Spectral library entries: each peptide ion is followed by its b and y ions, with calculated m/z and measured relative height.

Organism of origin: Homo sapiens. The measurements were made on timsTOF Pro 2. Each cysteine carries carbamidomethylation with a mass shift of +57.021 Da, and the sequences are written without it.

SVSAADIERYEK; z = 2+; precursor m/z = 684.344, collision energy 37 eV
595.3198	64	y4
724.3624	69	y5
837.4465	91	y6
929.4687	100	b9
952.4734	24	y7
1023.5106	88	y8
1094.5476	63	y9
1181.5797	50	y10

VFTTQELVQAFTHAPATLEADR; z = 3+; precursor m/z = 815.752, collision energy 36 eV
247.1441	22	b2
290.1459	22	y2
348.1918	26	b3
361.1830	13	y3
436.7273	17	y8 2+
449.2395	20	b4
472.2458	11	y9 2+
490.2256	6	y4
540.7753	12	y10 2+
577.2980	8	b5
591.2991	30	y11 2+
603.3097	19	y5
664.8333	28	y12 2+
700.3519	50	y13 2+
704.3574	23	y6
706.3406	26	b6
751.8856	14	b13 2+
764.3812	21	y14 2+
775.3945	12	y7
787.4041	13	b14 2+
813.9153	41	y15 2+
819.4247	11	b7
870.4574	36	y16 2+
871.4490	27	b16 2+
872.4472	100	y8
918.4931	9	b8
934.9787	39	y17 2+
943.4843	24	y9
999.0080	46	y18 2+
1046.5516	2	b9
1049.5319	59	y19 2+
1078.5548	12	b20 2+
1080.5432	11	y10
1100.0557	90	y20 2+
1117.5887	6	b10
1173.5898	11	y21 2+
1181.5909	17	y11
1264.6572	2	b11
1328.6593	12	y12
1399.6964	5	y13
1626.8235	5	y15

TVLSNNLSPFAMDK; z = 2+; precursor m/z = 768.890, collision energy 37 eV
314.2074	100	b3
393.1802	62	y3
464.2173	38	y4
515.2824	34	b5
629.3253	42	b6
708.3385	44	y6
742.4094	68	b7
795.3705	72	y7
908.4546	53	y8
1022.4976	60	y9
1136.5405	32	y10
1223.5725	19	y11
1275.6401	30	b12
1336.6566	46	y12

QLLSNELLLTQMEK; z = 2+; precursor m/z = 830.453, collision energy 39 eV
242.1499	49	b2
276.1554	31	y2
355.2340	82	b3
407.1959	25	y3
442.2660	24	b4
535.2545	36	y4
556.3090	23	b5
636.3021	86	y5
685.3515	37	b6
749.3862	83	y6
798.4356	21	b7
862.4703	100	y7
911.5197	15	b8
975.5543	52	y8
1024.6038	27	b9
1104.5969	28	y9
1125.6514	14	b10
1218.6399	59	y10
1253.7100	14	b11
1305.6719	37	y11
1418.7560	21	y12

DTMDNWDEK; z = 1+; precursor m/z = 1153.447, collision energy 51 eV
391.1823	96	y3
691.3046	77	y5
763.2715	100	b6
878.2985	65	b7
1007.3411	39	b8
1038.4197	11	y8